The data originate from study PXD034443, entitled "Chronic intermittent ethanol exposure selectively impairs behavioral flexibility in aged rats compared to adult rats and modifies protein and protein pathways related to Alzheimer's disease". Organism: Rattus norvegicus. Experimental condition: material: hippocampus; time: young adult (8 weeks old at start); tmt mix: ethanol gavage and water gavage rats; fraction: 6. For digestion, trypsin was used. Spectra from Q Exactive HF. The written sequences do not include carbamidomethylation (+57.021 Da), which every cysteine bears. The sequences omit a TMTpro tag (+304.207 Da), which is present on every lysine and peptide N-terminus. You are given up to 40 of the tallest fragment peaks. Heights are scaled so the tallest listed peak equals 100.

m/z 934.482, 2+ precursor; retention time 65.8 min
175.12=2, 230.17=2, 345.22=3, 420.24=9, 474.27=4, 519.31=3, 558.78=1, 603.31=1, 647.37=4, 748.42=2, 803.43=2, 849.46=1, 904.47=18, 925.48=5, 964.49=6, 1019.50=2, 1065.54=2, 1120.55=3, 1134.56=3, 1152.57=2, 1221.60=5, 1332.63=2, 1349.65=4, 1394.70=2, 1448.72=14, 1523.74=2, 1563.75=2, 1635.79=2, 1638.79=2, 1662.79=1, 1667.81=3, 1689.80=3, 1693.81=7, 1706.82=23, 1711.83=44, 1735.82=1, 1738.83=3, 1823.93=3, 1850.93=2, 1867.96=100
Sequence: DVQTTDTSIEELGR
Est. probability: 99%
Modified residues: only the fixed ones
Backbone bonds with an ion: 12 of 13
Order not fixed by the main ion series: L12-G13
Fragment annotation:
m/z 175.12: y1
m/z 345.22: y3
m/z 420.24: b1
m/z 474.27: y4
m/z 519.31: b2
m/z 603.31: y5
m/z 647.37: b3
m/z 748.42: b4
m/z 803.43: y7
m/z 849.46: b5
m/z 904.47: y8
m/z 925.48: prec-H2O^2
m/z 964.49: b6
m/z 1019.50: y9
m/z 1065.54: b7
m/z 1120.55: y10
m/z 1134.56: b8-H2O
m/z 1152.57: b8
m/z 1221.60: y11
m/z 1332.63: y12-NH3
m/z 1349.65: y12
m/z 1394.70: b10
m/z 1448.72: y13
m/z 1523.74: b11
m/z 1867.96: prec